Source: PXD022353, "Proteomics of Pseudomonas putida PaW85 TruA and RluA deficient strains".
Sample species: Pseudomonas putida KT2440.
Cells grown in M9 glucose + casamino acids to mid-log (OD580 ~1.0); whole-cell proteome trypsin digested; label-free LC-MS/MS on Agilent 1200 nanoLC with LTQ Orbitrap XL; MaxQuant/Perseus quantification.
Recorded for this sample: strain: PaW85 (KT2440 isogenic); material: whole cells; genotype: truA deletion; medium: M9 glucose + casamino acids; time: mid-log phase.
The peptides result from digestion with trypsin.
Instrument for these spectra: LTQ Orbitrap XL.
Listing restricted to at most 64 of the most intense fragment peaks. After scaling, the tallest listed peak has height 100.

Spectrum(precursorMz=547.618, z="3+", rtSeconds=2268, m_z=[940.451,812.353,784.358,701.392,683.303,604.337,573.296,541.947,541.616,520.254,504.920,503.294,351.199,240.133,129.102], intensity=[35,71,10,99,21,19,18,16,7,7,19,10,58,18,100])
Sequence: SREFYEKPTAERK
Probability: 0.99
Other contenders: nothing close
Modifications: none; Molecular formula: C72H113N21O23; Calculated monoisotopic mass: 1639.8318 Da; Intensity explained: 89%; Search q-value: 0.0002; Protein: Small ribosomal subunit protein bS21 (rpsU, P0A165); Observed mass: 1639.832 Da; Order not fixed by the main ion series: S1-F4, A10-K13
Peak identities:
129.102 y1-H2O
701.392 y6
812.353 b6
351.199 y6 2+
940.451 b7
683.303 b5
604.337 y5
541.947 p-NH3 3+
784.358 a6
503.294 y4
520.254 b4
541.616 p-H2O 3+